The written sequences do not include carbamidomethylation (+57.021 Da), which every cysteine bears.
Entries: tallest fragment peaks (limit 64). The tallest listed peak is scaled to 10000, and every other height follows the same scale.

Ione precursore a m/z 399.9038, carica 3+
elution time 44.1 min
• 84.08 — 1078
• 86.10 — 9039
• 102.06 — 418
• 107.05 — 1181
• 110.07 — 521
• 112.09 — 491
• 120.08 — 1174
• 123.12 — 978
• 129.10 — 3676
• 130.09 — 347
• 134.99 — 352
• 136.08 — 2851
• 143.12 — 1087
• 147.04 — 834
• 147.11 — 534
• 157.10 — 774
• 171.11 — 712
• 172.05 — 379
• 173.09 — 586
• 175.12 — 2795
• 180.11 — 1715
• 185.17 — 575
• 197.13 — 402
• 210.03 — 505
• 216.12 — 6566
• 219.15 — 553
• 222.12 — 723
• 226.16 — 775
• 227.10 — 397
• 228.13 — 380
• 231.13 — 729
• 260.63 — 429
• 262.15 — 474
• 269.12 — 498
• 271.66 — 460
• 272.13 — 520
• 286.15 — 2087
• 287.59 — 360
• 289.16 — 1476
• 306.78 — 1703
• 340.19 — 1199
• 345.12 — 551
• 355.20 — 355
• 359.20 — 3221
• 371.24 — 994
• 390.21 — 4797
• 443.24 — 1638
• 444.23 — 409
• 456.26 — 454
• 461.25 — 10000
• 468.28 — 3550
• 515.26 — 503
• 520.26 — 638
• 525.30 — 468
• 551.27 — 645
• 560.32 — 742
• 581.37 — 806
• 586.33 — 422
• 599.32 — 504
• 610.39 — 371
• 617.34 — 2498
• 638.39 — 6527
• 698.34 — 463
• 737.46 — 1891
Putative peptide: KPELIGVATNR (confidence 99%)
Share of listed intensity explained: 64% | Bond coverage: 9 of 10 | Protein match: Unc-112 protein (WBGene00097594, A0A8R1YCI3) | Residues: 629-639 | Protein's organism: Pristionchus pacificus | Observed mass: 1196.690 Da
Marked peaks: y(1) 175.12; y(2) 289.16; y(3) 390.21; y(4) 461.25; y(4)^2 231.13; y(5) 560.32; y(6) 617.34; b(2) 226.16; b(3) 355.20; b(4) 468.28; b(5) 581.37; b(6) 638.39; b(7) 737.46; y(2)-NH3 272.13; y(4)-H2O 443.24; y(4)-H2O^2 222.12; y(5)-H2O^2 271.66; y(6)-H2O 599.32; a(6) 610.39; int. GV-CO 129.10; int. IG-CO 143.12; int. GV 157.10; int. IG 171.11; int. AT 173.09; int. PE 227.10; int. GVA 228.13; int. PEL 340.19; imm. K-NH3 84.08; imm. L/I 86.10; imm. E 102.06; imm. R-NH3 112.09

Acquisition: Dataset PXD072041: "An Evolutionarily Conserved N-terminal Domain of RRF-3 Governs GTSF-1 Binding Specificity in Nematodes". Species listed for the study: Caenorhabditis briggsae and Pristionchus pacificus. Conditions of this sample: material: whole animals (gravid adults); genotype: wild type; treatment: IgG control (rabbit IgG); time: adult; extract: immunoprecipitation. The digest was prepared with trypsin. Spectra from Q Exactive Plus, fragmentation method HCD.